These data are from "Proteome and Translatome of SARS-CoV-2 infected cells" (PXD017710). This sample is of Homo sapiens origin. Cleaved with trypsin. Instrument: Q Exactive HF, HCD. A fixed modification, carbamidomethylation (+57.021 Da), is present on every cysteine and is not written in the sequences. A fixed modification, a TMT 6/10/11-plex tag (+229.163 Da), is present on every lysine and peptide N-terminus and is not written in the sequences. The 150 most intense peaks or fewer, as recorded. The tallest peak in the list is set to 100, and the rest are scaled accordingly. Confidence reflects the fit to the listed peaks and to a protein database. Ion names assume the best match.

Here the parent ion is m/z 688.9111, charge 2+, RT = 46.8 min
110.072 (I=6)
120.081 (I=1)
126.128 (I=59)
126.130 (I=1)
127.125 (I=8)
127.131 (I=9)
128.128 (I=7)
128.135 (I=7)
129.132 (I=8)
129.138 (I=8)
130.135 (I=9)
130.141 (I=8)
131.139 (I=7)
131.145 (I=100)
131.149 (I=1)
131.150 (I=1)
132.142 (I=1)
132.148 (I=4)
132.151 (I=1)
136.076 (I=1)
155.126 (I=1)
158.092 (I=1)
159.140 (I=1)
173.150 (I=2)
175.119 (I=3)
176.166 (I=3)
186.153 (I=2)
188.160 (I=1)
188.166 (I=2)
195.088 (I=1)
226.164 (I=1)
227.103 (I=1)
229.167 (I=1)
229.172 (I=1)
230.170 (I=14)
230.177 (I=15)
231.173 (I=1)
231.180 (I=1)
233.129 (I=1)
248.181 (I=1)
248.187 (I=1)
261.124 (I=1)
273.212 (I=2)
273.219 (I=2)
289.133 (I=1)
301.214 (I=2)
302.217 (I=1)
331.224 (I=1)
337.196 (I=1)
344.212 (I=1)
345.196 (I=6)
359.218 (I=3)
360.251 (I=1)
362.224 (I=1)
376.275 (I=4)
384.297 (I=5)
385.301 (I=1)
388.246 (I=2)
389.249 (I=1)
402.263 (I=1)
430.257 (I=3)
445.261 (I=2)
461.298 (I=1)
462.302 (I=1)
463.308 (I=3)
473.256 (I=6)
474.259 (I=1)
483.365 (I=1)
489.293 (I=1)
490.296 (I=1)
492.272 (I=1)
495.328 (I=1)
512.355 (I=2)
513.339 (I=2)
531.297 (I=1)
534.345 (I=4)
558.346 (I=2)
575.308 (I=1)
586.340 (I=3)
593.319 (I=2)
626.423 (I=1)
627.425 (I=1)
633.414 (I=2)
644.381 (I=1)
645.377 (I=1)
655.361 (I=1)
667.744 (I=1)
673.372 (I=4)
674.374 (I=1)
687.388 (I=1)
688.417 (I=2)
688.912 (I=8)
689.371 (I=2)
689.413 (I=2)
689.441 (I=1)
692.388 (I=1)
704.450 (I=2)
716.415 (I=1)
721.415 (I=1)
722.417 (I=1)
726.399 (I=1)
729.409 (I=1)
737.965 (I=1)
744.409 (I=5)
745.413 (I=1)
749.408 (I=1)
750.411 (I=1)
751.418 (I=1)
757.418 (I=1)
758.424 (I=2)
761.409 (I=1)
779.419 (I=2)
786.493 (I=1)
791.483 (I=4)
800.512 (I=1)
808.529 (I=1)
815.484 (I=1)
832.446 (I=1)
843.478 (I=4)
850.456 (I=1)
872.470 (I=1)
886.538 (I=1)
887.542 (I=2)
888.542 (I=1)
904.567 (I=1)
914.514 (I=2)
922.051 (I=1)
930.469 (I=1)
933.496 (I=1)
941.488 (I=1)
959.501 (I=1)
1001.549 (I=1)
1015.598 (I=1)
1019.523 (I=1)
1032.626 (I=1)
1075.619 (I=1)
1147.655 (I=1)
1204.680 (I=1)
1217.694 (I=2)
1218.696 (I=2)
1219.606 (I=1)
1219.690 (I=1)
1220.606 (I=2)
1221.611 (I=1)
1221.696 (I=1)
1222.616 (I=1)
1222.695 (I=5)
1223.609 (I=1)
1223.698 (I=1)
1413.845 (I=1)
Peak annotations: reporter ion 126.128, reporter ion 126.130, reporter ion 127.125, reporter ion 127.131, reporter ion 128.128, reporter ion 128.135, reporter ion 129.132, reporter ion 129.138, reporter ion 130.135, reporter ion 130.141, reporter ion 131.139, reporter ion 131.145, reporter ion 131.149, reporter ion 131.150, whole tag 230.170, whole tag M+1 231.173, y5-NH3++ 344.212, b1+ 345.196, y1+ 376.275, a2+ 445.261, y2+ 463.308, b2+ 473.256, b2+ M+1 474.259, y3+ 534.345, a3+ 558.346, b3+ 586.340, y4+ 633.414, a4+ 645.377, b4-H2O+ 655.361, b4+ 673.372, b4+ M+1 674.374, precursor++ 688.912, precursor++ M+1 689.413, y5+ 704.450, a5+ 716.415, b5-H2O+ 726.399, b5+ 744.409, b5+ M+1 745.413, y6+ 791.483, a6+ 815.484, b6+ 843.478, y7-NH3+ 887.542, y7-NH3+ M+1 888.542, y7+ 904.567, b7+ 914.514, b8+ 1001.549, y8-NH3+ 1015.598, y8+ 1032.626
Candidates, best first: {"DQLSAVASK": "99%"}
Modified residues: only the fixed ones
Molecular formula: C54[13C]8H107N13[15N]2O19
Mass error: -0.0 ppm
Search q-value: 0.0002
Protein: COMM domain-containing protein 9 (COMMD9, Q9P000)
Location: 190-198
Protein's organism: Homo sapiens
Observed mass: 1375.808 Da